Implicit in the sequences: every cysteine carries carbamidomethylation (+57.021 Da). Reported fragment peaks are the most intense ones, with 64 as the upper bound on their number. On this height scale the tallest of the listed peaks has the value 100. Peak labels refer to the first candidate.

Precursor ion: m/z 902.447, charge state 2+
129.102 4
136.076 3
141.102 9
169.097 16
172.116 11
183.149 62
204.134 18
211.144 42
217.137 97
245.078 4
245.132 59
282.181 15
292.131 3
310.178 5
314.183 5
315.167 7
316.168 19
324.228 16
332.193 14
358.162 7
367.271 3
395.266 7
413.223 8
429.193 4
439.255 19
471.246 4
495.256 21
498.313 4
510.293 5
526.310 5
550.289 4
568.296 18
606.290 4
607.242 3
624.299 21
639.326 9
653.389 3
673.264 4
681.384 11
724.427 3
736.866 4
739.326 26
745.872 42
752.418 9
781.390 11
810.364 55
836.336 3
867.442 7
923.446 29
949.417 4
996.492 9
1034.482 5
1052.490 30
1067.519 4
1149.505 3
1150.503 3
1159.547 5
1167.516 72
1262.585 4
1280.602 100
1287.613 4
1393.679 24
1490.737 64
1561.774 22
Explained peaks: no ion series assigned
Suggested sequence: not identified
Measured neutral mass: 1802.879 Da

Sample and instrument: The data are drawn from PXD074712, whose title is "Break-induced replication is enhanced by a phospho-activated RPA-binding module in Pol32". The study covers Escherichia coli and Saccharomyces cerevisiae. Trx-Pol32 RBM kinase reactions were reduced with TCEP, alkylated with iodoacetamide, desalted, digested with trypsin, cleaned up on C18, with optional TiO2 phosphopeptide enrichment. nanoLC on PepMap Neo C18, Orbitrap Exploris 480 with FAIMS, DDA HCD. Recorded for this sample: material: recombinant Trx-Pol32 RBM (aa 248-264) fusion protein expressed in E. coli; treatment: in vitro kinase reaction with TAP-tagged Cka2. Proteins were proteolysed with trypsin. The spectra come from Orbitrap Exploris 480, and fragmentation was by HCD.